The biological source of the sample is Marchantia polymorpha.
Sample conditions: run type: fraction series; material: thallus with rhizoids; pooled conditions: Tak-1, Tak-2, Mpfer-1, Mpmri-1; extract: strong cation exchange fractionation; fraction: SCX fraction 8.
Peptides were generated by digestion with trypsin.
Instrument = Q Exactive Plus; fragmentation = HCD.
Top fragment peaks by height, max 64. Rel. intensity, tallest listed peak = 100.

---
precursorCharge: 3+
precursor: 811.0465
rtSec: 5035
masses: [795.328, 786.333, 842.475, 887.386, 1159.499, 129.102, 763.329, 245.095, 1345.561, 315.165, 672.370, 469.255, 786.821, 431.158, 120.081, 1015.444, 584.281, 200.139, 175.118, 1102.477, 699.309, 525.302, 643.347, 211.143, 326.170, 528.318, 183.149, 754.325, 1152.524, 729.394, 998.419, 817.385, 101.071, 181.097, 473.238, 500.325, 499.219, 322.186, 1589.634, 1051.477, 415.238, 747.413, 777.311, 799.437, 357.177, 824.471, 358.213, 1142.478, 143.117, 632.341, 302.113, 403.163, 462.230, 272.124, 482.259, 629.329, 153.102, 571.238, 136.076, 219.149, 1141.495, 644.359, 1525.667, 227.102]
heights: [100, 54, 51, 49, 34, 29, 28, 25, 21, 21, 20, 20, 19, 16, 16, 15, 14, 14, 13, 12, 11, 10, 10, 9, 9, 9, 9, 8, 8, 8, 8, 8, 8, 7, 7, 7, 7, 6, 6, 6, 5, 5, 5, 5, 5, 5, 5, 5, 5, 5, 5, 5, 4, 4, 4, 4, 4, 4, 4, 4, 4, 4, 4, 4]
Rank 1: AKDPLFGLPM(ox)GEGSQTSDDFFR
Confidence: confident
Formula: C107H159N27O36S
Monoisotopic mass: 2430.1162 Da
Precursor mass error: +0.6 ppm
Matched intensity: 79%
Bond coverage: 17 of 21
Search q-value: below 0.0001
Protein's organism: Marchantia polymorpha
Fragment ions: 795.328 [y14++] | 786.333 [y6] | 842.475 [b8] | 887.386 [y7] | 1159.499 [y10] | 763.329 [y14-CH4SO++] | 245.095 [int PM(ox)] | 1345.561 [y12] | 315.165 [b3] | 672.370 [b6] | 469.255 [y3] | 786.821 [y14-NH3++] | 431.158 [int PM(ox)GE] | 120.081 [immonium F] | 1015.444 [y8] | 584.281 [y4] | 200.139 [b2] | 175.118 [y1] | 1102.477 [y9] | 699.309 [y5] | 525.302 [b5] | 211.143 [int PL] | 326.170 [int DPL] | 528.318 [int PLFGL] | 183.149 [int PL-CO] | 729.394 [b7] | 998.419 [y8-NH3] | 101.071 [immonium Q] | 473.238 [int DPLF] | 499.219 [y8-H2O++] | 322.186 [y2] | 824.471 [b8-H2O] | 358.213 [int PLF] | 1142.478 [y10-NH3] | 302.113 [int PM(ox)G] | 1141.495 [y10-H2O]